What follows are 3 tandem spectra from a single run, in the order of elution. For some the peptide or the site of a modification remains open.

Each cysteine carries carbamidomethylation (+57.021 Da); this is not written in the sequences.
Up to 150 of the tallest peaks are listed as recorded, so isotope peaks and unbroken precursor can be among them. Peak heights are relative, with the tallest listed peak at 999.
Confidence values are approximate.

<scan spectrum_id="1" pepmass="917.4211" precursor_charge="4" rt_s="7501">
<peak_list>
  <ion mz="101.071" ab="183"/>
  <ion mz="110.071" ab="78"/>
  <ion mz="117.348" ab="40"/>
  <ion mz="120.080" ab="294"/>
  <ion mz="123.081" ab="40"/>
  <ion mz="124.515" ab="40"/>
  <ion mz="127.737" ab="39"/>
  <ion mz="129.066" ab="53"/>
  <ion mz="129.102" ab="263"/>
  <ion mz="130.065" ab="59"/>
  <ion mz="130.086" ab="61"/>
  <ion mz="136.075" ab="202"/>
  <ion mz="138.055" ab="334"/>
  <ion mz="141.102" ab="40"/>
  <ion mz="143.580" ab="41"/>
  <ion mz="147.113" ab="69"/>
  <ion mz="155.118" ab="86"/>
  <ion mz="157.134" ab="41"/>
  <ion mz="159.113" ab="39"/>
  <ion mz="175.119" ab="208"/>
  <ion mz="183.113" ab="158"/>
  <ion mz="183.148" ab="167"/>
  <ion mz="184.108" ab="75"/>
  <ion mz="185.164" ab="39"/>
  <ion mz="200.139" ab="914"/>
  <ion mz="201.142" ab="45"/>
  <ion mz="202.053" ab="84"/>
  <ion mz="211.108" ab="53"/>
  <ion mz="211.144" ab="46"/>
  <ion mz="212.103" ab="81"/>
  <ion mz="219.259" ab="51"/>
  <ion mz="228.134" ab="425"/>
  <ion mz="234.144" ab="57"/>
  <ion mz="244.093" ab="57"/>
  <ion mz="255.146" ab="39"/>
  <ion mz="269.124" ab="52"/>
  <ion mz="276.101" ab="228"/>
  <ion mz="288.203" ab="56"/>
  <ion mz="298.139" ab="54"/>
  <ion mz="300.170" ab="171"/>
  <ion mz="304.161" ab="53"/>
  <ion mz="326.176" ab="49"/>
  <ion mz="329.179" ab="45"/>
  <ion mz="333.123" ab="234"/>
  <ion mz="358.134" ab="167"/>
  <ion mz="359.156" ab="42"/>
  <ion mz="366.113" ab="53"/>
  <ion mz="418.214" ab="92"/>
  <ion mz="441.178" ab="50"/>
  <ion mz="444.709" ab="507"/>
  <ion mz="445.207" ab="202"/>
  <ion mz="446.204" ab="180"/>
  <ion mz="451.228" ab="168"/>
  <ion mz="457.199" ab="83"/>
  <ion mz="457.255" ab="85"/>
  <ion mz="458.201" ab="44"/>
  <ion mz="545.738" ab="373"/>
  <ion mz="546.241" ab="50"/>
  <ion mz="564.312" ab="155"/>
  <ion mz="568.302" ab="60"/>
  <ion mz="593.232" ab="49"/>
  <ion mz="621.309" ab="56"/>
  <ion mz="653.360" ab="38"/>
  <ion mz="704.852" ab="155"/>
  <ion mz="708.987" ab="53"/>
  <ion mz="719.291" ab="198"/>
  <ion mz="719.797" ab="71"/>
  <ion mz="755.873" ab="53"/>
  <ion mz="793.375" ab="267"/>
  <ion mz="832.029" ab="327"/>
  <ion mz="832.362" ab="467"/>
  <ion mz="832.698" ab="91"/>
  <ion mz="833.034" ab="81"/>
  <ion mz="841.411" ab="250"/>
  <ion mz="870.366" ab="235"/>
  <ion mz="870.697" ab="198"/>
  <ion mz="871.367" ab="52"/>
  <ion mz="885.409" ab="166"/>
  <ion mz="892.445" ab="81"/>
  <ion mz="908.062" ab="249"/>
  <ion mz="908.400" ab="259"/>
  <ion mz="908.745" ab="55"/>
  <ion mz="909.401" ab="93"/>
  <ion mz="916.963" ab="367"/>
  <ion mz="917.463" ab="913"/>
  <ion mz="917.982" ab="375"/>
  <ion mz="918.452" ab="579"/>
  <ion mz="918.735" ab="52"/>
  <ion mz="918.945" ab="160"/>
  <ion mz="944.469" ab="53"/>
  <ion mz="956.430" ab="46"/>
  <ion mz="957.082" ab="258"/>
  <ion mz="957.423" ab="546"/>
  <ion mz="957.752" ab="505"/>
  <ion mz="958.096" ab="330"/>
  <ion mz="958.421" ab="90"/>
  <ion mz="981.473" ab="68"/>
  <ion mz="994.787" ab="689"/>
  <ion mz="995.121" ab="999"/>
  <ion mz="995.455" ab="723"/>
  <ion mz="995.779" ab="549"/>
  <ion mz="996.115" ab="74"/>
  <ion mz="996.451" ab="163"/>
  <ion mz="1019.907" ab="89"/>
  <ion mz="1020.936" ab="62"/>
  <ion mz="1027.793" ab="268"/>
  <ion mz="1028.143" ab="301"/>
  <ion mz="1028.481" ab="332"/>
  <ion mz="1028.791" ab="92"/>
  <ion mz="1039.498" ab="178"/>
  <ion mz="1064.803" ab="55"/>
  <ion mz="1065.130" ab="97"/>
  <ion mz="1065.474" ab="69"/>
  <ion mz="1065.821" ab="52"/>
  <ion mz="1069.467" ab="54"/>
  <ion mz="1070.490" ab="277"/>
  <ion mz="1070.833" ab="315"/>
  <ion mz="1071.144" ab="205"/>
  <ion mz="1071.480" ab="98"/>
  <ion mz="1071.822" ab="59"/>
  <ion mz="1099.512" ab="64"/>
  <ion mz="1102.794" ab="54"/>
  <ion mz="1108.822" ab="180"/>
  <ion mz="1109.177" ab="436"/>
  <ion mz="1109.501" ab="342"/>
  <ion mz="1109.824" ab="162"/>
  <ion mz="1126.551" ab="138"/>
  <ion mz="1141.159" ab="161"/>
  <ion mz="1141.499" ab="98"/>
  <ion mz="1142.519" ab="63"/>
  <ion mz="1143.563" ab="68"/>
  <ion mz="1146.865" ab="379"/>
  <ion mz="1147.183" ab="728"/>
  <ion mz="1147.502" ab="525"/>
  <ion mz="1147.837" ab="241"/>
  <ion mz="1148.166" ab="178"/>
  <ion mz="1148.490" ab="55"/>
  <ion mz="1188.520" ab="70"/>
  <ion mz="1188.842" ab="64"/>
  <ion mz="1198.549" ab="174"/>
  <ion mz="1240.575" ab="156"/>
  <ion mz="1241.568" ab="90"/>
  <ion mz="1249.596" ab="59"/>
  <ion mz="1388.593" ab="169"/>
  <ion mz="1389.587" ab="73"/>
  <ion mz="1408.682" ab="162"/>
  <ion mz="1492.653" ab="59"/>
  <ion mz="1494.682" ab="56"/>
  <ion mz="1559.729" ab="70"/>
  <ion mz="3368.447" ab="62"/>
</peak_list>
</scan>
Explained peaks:
- 175.119: y1 +R
- 457.255: y4 +NAP
- 444.709: y7++ +CRD
- 545.738: y9++ +SD
- 719.291: y12++ +MTD
- 957.423: y24+++
- 1028.143: y26+++ +VL
- 1109.177: y28+++ +DQ
- 1147.183: y29+++ +N
- 228.134: b2 +NL
- 457.199: b4 +ND
- 944.469: b8
- 1108.822: b28+++
- 255.146: y2-NH3
- 326.176: y3-NH3
- 211.108: b2-NH3
- 200.139: a2
- 358.134: internal-NDQ
- 101.071: imm(Q)
- 120.080: imm(F)
- 201.142: a2 13C
- 445.207: y7++ 13C
- 458.201: b4 13C
- 546.241: y9++ 13C
- 719.797: y12++ 13C
- 957.752: y24+++ 13C
- 1028.481: y26+++ 13C
Peptide: NLNDQVLFIDQGN(deam)RPLFEDMTDSDCRDNAPR (toss-up) / NLNDQVLFIDQ(deam)GNRPLFEDMTDSDCRDNAPR (long shot) / NLNDQVLFIDQGNRPLFEDMTDSDCRDNAPR picked at isotope +1 (long shot) / NLNDQ(deam)VLFIDQGNRPLFEDMTDSDCRDNAPR (long shot)

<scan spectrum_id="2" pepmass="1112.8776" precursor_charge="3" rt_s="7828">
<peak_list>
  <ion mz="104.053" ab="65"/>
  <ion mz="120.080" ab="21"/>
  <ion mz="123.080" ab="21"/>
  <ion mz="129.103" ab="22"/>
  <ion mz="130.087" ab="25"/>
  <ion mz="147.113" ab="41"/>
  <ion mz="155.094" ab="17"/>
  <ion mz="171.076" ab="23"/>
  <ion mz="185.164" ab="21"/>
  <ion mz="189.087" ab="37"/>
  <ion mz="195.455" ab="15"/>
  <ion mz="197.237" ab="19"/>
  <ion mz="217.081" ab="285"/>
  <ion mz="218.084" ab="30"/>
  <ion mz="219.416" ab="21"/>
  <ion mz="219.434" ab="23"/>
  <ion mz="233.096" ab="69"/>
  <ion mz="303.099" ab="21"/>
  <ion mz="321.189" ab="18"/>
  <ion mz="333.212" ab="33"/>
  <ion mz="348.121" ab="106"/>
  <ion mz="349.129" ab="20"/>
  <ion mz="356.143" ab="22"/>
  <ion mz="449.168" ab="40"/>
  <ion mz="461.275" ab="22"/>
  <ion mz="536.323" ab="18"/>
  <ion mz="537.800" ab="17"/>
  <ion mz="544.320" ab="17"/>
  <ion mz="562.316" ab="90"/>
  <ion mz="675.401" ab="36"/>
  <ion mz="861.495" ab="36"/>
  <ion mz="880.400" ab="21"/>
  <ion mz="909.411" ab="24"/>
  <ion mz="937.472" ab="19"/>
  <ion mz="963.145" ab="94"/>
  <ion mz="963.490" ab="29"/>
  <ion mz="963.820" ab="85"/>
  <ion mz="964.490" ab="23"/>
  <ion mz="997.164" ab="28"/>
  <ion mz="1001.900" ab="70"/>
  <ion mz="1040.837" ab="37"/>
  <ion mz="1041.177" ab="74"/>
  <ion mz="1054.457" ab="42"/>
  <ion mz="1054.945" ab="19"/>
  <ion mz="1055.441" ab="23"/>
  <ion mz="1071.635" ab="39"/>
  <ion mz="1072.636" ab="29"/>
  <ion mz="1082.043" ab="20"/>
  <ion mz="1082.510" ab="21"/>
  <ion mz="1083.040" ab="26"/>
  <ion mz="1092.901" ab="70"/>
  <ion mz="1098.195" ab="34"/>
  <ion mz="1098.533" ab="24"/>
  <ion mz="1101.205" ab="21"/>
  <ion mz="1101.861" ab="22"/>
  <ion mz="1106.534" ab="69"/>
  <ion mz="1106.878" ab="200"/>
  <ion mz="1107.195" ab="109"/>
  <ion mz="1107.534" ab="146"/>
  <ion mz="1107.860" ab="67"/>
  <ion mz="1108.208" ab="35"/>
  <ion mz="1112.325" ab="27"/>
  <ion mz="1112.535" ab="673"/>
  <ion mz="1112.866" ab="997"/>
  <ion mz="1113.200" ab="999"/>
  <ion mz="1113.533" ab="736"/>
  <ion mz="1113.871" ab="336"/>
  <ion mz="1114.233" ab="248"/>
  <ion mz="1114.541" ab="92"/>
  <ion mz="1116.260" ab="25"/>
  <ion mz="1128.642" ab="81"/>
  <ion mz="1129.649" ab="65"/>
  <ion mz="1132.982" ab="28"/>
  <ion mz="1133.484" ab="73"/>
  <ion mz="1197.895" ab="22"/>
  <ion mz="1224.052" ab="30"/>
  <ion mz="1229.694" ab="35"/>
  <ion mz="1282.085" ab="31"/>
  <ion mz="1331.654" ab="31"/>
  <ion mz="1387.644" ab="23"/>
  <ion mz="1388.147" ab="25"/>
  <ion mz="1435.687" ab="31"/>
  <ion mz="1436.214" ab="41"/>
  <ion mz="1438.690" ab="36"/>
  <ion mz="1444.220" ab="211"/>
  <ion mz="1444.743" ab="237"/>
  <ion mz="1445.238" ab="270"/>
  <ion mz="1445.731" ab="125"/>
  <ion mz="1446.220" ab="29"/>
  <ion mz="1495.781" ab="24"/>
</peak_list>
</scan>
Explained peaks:
- 147.113: y1 +K
- 333.212: y3 +SV
- 461.275: y4 +Q
- 562.316: y5 +T
- 675.401: y6 +L
- 861.495: y8 +SV
- 1071.635: y10 +PL
- 536.323: y10++
- 1128.642: y11 +G
- 1229.694: y12 +T
- 1082.043: y19++
- 1331.654: y23++
- 1444.743: y25++ +PE
- 997.164: y26+++ +T
- 217.081: b2 +SE
- 348.121: b3 +M
- 449.168: b4 +T
- 1054.457: b17++
- 1133.484: b19++ +TG
- 1282.085: b22++ +PLS
- 1438.690: b25++ +VLT
- 129.103: y1-H2O
- 130.087: y1-NH3
- 1436.214: y25-NH3++
- 189.087: a2
- 1106.878: precursor-H2O+++
- 1107.195: precursor-NH3+++
- 1112.866: precursor+++
- 233.096: internal-MT
- 356.143: internal-PEE
- 104.053: imm(M)
- 120.080: imm(F)
- 218.084: b2 13C
- 1072.636: y10 13C
- 1107.534: precursor-NH3+++ 13C
- 1107.860: precursor-NH3+++ 13C2
- 1113.200: precursor+++ 13C
- 1113.533: precursor+++ 13C2
- 1113.871: precursor+++ 13C3
- 1129.649: y11 13C
- 1445.238: y25++ 13C
- 1445.731: y25++ 13C2
Peptide: SEMTPEELQ(deam)KREEEEFNTGPLSVLTQSVK (toss-up) / SEMTPEELQKREEEEFN(deam)TGPLSVLTQSVK (toss-up)
Positional isomers that this scan does not fully resolve.

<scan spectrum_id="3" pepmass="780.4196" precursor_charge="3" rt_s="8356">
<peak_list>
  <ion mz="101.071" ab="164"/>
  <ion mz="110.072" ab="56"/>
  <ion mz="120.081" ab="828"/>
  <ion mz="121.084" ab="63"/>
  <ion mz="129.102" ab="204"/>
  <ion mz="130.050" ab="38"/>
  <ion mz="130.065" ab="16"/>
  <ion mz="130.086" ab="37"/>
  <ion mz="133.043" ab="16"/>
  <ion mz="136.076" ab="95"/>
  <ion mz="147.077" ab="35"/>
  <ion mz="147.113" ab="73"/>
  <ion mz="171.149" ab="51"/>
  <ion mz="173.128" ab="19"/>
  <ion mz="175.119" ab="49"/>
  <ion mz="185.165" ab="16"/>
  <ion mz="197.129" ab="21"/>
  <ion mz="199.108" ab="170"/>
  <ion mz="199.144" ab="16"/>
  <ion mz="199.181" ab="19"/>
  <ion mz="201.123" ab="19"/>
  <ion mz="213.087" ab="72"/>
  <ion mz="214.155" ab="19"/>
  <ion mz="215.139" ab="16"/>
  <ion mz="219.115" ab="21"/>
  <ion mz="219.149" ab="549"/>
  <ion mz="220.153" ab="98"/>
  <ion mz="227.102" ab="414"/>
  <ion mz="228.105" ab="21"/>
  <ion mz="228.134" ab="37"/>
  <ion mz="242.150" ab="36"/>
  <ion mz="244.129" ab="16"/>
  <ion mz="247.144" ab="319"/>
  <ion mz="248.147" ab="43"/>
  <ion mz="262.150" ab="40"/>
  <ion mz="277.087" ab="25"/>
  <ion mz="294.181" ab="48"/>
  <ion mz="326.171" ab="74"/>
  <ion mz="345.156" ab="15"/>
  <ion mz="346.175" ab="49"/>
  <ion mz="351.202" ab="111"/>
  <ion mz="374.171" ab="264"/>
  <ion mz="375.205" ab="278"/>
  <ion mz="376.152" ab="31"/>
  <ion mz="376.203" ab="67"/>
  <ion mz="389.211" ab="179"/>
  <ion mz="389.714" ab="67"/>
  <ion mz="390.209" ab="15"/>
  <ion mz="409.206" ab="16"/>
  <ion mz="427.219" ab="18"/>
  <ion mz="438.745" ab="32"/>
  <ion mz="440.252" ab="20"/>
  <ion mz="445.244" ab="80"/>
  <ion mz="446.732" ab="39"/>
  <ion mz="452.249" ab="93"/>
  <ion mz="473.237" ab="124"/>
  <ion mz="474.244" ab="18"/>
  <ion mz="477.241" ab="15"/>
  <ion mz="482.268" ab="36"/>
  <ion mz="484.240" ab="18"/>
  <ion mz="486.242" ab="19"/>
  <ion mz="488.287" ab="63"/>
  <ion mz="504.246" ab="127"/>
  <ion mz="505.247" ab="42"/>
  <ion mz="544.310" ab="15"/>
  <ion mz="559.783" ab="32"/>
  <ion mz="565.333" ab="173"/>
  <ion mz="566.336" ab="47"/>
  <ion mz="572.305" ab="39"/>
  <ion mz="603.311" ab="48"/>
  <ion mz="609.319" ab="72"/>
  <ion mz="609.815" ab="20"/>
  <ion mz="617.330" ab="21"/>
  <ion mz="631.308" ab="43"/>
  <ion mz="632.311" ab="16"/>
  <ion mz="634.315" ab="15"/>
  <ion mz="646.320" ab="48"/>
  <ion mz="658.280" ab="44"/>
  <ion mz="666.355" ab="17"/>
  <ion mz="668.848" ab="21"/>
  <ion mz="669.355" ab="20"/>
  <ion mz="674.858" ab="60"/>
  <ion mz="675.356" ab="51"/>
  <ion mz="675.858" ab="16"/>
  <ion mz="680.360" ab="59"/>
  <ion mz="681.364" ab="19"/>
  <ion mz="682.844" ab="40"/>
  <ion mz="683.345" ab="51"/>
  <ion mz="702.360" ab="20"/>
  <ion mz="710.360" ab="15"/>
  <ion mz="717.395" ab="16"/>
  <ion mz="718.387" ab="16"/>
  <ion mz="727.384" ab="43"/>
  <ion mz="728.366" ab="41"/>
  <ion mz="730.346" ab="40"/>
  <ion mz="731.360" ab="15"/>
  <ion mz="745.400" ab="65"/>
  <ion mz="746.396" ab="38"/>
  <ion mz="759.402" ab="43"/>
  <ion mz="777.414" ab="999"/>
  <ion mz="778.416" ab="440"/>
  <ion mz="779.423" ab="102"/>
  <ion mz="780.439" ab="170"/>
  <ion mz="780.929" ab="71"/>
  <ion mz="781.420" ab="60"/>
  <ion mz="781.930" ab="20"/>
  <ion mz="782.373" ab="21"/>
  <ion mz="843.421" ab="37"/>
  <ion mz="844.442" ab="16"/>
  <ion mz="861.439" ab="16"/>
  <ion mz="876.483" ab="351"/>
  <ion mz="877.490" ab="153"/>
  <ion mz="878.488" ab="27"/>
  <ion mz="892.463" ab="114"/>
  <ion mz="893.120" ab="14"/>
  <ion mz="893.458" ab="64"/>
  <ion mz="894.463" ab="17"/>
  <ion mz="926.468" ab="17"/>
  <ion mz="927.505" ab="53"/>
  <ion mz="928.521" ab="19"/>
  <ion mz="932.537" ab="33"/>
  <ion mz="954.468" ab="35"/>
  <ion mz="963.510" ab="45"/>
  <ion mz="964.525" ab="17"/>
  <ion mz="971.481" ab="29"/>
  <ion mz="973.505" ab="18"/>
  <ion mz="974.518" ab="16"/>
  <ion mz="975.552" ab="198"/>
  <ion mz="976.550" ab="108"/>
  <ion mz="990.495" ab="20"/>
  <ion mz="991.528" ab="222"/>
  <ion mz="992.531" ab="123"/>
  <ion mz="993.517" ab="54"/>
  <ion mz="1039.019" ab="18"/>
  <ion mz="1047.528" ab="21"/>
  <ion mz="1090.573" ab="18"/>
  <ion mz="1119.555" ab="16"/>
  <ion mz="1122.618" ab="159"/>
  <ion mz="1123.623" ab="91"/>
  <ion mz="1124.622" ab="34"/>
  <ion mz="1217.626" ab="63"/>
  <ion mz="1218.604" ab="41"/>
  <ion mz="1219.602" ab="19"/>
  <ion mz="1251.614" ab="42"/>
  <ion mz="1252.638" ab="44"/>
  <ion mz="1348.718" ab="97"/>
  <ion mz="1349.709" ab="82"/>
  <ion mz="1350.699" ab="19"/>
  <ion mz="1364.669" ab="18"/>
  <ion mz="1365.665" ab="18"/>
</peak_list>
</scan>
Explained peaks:
- 147.113: y1 +K
- 294.181: y2 +F
- 351.202: y3 +G
- 452.249: y4 +T
- 565.333: y5 +L
- 680.360: y6 +D
- 777.414: y7 +P
- 389.211: y7++
- 876.483: y8 +V
- 438.745: y8++
- 975.552: y9 +V
- 1122.618: y10 +F
- 1348.718: y12 +PE
- 674.858: y12++
- 247.144: b2 +FV
- 375.205: b3 +Q
- 488.287: b4 +I
- 892.463: b7 +KEM(ox)
- 446.732: b7++
- 991.528: b8 +V
- 1217.626: b10 +PE
- 609.319: b10++
- 682.844: b11++ +F
- 129.102: y1-H2O
- 130.086: y1-NH3
- 759.402: y7-H2O
- 617.330: y11-H2O++
- 219.149: a2
- 171.149: internal-VV-CO
- 197.129: internal-VP
- 199.108: internal-PE-CO
- 199.144: internal-VV
- 213.087: internal-PD
- 214.155: internal-QI-CO
- 215.139: internal-LT
- 227.102: internal-PE
- 228.134: internal-VQ
- 242.150: internal-QI
- 277.087: internal-EM(ox)
- 326.171: internal-VPE
- 374.171: internal-PEF
- 376.152: internal-EM(ox)V
- 427.219: internal-PDLT
- 473.237: internal-VPEF
- 484.240: internal-PDLTG
- 504.246: internal-KEM(ox)V
- 572.305: internal-PEFVV
- 631.308: internal-PDLTGF
- 101.071: imm(Q)
- 120.081: imm(F)
- 121.084: imm(F) 13C
- 220.153: a2 13C
- 228.105: internal-PE 13C
- 248.147: b2 13C
- 389.714: y7++ 13C
- 474.244: internal-VPEF 13C
- 505.247: internal-KEM(ox)V 13C
- 566.336: y5 13C
- 609.815: b10++ 13C
- 632.311: internal-PDLTGF 13C
- 675.356: y12++ 13C
- 675.858: y12++ 13C2
- 681.364: y6 13C
- 683.345: b11++ 13C
- 778.416: y7 13C
- 779.423: y7 13C2
- 877.490: y8 13C
- 878.488: y8 13C2
- 893.458: b7 13C
- 894.463: b7 13C2
- 976.550: y9 13C
- 992.531: b8 13C
- 1123.623: y10 13C
- 1124.622: y10 13C2
Peptide: FVQIKEM(ox)VPEFVVPDLTGFK (near certain)
Mods: oxidation on M7 | Intensity explained: 78% | Residues the ladder does not order: F1-V2, K5-M7, P9-E10

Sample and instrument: Sample source (organism): Homo sapiens. Sample details: strain: primary erythroid progenitor (CFU-E) cells; material: whole cell lysate; clinical group: healthy donor; treatment: unstimulated, growth factor deprived; method: label-free LC-MS/MS, Q Exactive. Protease for the digest: trypsin. Which fragmentation method? HCD.